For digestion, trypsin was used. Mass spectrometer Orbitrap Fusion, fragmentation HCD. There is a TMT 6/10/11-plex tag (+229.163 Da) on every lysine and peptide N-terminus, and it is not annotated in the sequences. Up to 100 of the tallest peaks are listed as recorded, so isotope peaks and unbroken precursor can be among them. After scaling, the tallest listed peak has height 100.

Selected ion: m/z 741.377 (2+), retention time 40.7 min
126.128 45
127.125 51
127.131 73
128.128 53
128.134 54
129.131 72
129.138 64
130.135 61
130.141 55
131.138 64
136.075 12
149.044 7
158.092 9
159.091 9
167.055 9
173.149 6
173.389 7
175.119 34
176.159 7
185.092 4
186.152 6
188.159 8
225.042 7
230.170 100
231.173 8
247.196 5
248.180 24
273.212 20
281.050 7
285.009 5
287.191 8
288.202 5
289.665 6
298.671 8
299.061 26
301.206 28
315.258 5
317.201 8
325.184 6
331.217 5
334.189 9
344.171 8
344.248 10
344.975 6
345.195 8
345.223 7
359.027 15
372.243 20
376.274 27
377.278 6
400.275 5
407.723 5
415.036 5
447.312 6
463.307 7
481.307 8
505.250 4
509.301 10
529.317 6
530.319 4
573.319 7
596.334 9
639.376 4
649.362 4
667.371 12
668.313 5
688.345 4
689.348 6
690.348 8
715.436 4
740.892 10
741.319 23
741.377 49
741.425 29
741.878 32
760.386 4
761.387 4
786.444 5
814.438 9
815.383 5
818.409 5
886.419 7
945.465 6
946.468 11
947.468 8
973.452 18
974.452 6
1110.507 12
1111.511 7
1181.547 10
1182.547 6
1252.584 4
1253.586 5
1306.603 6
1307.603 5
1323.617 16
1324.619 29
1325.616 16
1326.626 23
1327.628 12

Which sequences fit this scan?
AAHSAFYGSWR (prob. 0.99)

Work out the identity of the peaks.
[(126.128, "tag reporter"), (127.125, "tag reporter"), (127.131, "tag reporter"), (128.128, "tag reporter"), (128.134, "tag reporter"), (129.131, "tag reporter"), (129.138, "tag reporter"), (130.135, "tag reporter"), (130.141, "tag reporter"), (131.138, "tag reporter"), (136.075, "Y immonium"), (158.092, "y1-NH3"), (159.091, "W immonium"), (175.119, "y1"), (230.170, "tag ion"), (231.173, "tag ion M+1"), (273.212, "a1"), (301.206, "b1"), (325.184, "b5-H2O++"), (334.189, "b5++"), (344.171, "y2-NH3"), (344.248, "a2"), (372.243, "b2"), (407.723, "b6++"), (481.307, "a3"), (505.250, "y4"), (509.301, "b3"), (596.334, "b4"), (639.376, "a5"), (649.362, "b5-H2O"), (667.371, "b5"), (668.313, "y5"), (741.377, "parent++"), (741.878, "parent++ M+1"), (786.444, "a6"), (814.438, "b6"), (815.383, "y6"), (886.419, "y7"), (973.452, "y8"), (974.452, "y8 M+1"), (1110.507, "y9"), (1111.511, "y9 M+1"), (1181.547, "y10"), (1182.547, "y10 M+1")]

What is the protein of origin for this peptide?
10-formyltetrahydrofolate dehydrogenase (CG8665, Q6NNU7), residues 478 to 488; it is shared, with other genes numbering 1.

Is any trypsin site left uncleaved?
No site was missed.

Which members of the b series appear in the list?
b1, b2, b3, b4, b5 and b6.

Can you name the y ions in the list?
y1, y4, y5, y6, y7, y8, y9 and y10.